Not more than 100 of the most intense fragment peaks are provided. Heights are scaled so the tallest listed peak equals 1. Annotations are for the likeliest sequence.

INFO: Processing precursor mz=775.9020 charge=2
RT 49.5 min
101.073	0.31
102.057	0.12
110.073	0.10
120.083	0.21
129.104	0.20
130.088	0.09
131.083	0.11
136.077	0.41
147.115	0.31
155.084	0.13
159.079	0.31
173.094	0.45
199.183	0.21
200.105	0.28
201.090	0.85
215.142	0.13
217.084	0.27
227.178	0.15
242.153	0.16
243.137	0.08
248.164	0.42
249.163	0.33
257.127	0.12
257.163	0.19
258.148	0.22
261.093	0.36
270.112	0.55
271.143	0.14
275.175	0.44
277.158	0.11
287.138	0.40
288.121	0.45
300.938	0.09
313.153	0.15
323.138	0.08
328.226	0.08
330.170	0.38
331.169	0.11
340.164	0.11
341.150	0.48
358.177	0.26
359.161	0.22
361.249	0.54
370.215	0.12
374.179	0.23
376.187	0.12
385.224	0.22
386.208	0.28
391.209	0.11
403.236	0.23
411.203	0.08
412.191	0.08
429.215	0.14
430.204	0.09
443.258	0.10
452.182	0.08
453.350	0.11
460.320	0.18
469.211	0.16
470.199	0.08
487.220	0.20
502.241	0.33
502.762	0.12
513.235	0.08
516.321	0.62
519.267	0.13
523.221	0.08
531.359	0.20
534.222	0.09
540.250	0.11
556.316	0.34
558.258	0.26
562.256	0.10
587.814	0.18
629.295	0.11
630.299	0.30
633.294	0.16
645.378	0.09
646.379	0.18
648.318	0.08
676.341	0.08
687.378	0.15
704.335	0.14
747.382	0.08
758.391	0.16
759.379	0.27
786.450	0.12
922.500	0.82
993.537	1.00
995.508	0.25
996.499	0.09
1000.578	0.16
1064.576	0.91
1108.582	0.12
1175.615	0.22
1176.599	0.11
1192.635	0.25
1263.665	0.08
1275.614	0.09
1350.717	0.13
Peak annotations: 101.073: imm Q | 102.057: imm E | 120.083: imm F | 129.104: y1-H2O | 130.088: y1-NH3 | 131.083: SA-CO internal | 147.115: y1 | 159.079: SA internal | 173.094: a2 | 200.105: AQ internal | 201.090: b2 | 215.142: IT internal | 217.084: ES internal | 248.164: y2 | 270.112: b3-H2O | 271.143: AQA internal | 287.138: SAQ internal | 288.121: b3 | 341.150: b4-H2O | 358.177: SAQA internal | 359.161: b4 | 361.249: y3 | 460.320: y4 | 469.211: b5-H2O | 470.199: b5-NH3 | 487.220: b5 | 531.359: y5 | 540.250: b6-H2O | 558.258: b6 | 587.814: y11-H2O(2+) | 629.295: b7 | 646.379: y6 | 922.500: y8 | 993.537: y9 | 1064.576: y10 | 1175.615: y11-NH3 | 1192.635: y11 | 1263.665: y12 | 1350.717: y13
Match: AESAQAAFEDAVITK (99%)
Monoisotopic mass: 1549.7624 Da
Mass error: +17.4 ppm
Bond coverage: 12 of 14
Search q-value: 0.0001
Species: Leuconostoc gasicomitatum
Neutral mass: 1549.789 Da
Order taken from the database: A1-E2, F8-E9

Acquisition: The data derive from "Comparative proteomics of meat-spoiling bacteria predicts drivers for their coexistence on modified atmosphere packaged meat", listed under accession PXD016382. Sample details: material: bacterial cells; medium: meat simulation medium; time: exponential growth phase. The protein sample was treated with trypsin for digestion. Fragmentation by HCD; spectra measured on Q Exactive HF-X.